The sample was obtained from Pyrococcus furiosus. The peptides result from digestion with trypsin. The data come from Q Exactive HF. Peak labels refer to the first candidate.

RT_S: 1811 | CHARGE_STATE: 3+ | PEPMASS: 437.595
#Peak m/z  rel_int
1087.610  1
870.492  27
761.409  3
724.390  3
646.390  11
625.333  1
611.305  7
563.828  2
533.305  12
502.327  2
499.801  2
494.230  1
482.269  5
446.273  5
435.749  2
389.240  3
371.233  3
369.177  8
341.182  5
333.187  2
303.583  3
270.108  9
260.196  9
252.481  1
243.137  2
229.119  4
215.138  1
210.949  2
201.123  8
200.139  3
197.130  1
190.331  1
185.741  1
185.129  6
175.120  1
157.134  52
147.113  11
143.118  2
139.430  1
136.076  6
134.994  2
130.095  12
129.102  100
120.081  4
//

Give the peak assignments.
y1 147.11
y2 260.20
y3 389.24
y4 502.33
y8 870.49
y8(2+) 435.75
y9(2+) 499.80
y11(2+) 563.83
b2 185.13
y1-18 129.10
y3-18 371.23
a2 157.13
PGD internal 270.11
PGDV internal 369.18
PGDVIE internal 611.31

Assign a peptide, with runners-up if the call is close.
- ALGAKPGDVIEIK (prob. 0.99)

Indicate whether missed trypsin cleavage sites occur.
None.

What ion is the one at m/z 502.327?
m/z 502.327 = y4; the last 4 residues (IEIK), charge 1+.

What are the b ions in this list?
b2.

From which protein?
DNA-directed RNA polymerase subunit Rpo5 (rpo5, Q8U0M2), residues 52 to 64.